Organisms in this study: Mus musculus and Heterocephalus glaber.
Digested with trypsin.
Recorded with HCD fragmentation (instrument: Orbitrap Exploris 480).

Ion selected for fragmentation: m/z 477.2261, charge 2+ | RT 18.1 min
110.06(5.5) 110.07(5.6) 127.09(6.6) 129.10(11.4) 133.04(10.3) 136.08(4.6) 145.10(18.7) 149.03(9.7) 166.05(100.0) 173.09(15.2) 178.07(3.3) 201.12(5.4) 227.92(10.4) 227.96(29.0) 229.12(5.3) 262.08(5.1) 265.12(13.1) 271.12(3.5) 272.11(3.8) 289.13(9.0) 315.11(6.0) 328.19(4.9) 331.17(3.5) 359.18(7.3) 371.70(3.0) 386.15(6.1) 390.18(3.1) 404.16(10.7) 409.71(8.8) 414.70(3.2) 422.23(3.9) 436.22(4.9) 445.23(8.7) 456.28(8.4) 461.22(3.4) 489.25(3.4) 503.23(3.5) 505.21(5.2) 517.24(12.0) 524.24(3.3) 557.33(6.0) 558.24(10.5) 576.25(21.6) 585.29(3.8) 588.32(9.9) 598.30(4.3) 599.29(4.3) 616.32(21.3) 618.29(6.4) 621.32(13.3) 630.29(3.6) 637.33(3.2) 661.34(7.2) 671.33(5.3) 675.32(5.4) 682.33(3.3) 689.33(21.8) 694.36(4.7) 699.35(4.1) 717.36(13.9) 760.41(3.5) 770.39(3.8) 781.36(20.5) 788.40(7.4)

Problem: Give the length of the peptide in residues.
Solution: 8 residues in total.

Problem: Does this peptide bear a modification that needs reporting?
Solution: Yes, modified as follows: carbamidomethylation on C3 and oxidation on M8.

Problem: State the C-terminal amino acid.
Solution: Methionine, written M.

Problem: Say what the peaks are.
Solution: y1 166.05 | y2 265.12 | y5 621.32 | y6 781.36 | b2 173.09 | b4 461.22 | b5 576.25 | b6 689.33 | b7 788.40 | y2-CH4SO 201.12 | y5-CH4SO 557.33 | y6-CH4SO 717.36 | b3-H2O 315.11 | b5-H2O 558.24 | b6-H2O 671.33 | b7-H2O 770.39 | a2 145.10 | a6 661.34 | a7 760.41 | p-CH4SO++ 445.23 | internal-DL 229.12 | internal-TC(+57.02) 262.08 | internal-C(+57.02)K 289.13 | internal-DLV 328.19 | internal-TC(+57.02)K 390.18 | internal-C(+57.02)KD 404.16 | internal-KDLV 456.28 | internal-TC(+57.02)KD 505.21 | internal-C(+57.02)KDL 517.24 | imm. C(cam) 133.04

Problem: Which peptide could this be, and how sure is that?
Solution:
1. ATC(+57.02)KDLVM(+15.99) - 99%

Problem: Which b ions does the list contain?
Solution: b2, b4, b5, b6 and b7.

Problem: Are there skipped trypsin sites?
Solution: 1 missed, following K4.

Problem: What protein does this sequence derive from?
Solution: Adenylate kinase 2, mitochondrial (Ak2, Q9WTP6, Mus musculus), residues 230 to 237 (shared; other genes: 1).

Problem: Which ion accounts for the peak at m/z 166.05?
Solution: The ion y1 gives the peak at m/z 166.05; it corresponds to the last residue (M), charge 1+.